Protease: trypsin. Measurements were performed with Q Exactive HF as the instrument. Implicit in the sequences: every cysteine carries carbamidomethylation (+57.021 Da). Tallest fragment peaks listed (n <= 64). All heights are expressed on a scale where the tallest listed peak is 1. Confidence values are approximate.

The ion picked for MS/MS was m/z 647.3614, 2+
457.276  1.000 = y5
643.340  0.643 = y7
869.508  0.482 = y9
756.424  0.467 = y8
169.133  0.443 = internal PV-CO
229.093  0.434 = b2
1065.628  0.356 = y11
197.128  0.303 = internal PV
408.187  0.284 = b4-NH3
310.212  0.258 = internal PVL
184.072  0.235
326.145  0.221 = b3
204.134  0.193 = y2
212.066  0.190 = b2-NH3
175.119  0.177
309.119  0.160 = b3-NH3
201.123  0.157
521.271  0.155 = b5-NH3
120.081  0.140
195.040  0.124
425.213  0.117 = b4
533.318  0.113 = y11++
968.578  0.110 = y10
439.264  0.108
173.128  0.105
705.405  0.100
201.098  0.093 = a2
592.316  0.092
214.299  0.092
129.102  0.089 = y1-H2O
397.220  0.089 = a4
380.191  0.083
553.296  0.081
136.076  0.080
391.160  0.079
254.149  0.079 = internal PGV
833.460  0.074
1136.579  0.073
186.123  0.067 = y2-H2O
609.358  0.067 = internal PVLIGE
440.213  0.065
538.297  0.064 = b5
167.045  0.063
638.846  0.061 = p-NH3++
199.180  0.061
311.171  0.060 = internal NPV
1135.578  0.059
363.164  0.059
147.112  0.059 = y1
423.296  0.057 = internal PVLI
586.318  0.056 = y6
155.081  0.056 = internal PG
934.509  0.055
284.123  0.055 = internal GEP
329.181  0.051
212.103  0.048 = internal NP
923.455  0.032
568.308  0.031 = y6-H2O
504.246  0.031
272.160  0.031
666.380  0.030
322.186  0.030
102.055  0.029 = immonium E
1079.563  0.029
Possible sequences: {"NNPVLIGEPGVGK": 0.99}
Modifications: none; Error: -0.5 ppm; Matched intensity: 74%; Bonds covered: 9 of 12; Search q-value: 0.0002; Organism: Stylophora pistillata; Measured neutral mass: 1292.708 Da; Order taken from the database: P9-V11